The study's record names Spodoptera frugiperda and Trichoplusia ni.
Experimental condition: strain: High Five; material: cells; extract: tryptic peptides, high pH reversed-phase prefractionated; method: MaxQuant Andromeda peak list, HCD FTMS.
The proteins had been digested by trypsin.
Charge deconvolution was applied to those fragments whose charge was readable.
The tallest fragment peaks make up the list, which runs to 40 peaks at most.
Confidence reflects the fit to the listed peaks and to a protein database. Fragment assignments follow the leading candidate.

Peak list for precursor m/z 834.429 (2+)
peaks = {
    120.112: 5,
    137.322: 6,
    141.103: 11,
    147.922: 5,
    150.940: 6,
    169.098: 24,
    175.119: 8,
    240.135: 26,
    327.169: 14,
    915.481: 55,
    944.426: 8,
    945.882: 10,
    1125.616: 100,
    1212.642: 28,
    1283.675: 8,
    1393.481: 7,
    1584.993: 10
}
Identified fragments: 141.103 is internal-PA-28; 169.098 is internal-PA; 240.135 is internal-PAA; 327.169 is internal-PAAS; 915.481 is y8; 1125.616 is y10; 1212.642 is y11; 1283.675 is y12
Putative peptide: TDPAASPLPVEELNSK
How sure: 90%
Next best: none close
PTMs: none
Formula: C72H118N18O27
From protein: protein-serine/threonine phosphatase (LOC113499805, A0A7E5W6J7)
Position in protein: 304-319
Stretches of unproven order: T1-A4, P7-L8, P9-K16